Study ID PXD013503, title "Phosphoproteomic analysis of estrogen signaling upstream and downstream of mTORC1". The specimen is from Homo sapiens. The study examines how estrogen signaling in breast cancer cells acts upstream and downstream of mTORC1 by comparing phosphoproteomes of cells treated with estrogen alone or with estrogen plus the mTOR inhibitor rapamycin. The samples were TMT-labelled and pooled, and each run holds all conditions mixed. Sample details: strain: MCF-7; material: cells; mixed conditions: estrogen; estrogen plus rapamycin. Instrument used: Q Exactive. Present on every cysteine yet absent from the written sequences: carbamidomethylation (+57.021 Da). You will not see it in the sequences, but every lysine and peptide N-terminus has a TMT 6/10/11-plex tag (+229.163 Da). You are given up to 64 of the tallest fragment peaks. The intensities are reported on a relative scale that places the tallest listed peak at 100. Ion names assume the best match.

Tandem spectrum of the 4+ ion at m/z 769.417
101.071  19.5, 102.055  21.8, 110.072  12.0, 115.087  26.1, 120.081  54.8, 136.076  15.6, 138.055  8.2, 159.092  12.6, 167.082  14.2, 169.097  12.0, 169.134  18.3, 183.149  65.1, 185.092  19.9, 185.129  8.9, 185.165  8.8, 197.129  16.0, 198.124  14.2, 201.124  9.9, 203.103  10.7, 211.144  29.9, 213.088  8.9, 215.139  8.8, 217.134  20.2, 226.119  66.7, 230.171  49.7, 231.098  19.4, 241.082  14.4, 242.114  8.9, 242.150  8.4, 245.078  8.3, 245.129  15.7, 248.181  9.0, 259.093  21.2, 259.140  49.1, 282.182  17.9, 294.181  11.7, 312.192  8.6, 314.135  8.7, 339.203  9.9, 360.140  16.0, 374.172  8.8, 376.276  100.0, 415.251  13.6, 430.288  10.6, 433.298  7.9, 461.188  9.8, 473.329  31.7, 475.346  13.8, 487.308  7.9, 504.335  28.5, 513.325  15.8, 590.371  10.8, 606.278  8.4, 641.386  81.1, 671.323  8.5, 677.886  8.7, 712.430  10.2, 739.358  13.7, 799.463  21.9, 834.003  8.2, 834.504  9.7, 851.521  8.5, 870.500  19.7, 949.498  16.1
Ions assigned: -
Rank 1: unknown
Measured neutral mass: 3073.639 Da